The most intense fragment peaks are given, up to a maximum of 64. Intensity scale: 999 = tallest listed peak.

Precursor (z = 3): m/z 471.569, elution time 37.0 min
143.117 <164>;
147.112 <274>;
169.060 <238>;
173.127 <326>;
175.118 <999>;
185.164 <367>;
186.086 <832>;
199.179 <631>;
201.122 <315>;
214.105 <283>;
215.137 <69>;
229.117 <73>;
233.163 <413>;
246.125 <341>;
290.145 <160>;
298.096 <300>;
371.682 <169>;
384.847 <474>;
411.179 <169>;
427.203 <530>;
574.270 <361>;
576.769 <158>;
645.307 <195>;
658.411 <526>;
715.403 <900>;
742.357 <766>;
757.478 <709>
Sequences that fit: {"FLHC[Carbamidomethyl]LPAFHDR": "confident, 99%"}
Molecular formula: C65H93N19O15S; Intensity explained: 44%; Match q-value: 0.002; Precursor neutral mass: 1411.685 Da; Residues whose order the peaks leave open: F1-L2, H3-L5
Marked peaks: y1+ = 175.118, y3++ = 214.105, a2+ = 233.163, y2+ = 290.145, y6++ = 371.682, y9+++ = 384.847, int. LHC[Carbamidomethyl] = 411.179, y3+ = 427.203, y4+ = 574.270, y9++ = 576.769, y5+ = 645.307, y6+ = 742.357

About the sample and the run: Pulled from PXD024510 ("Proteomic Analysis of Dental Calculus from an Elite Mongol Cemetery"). Protease: trypsin. Run on Q Exactive.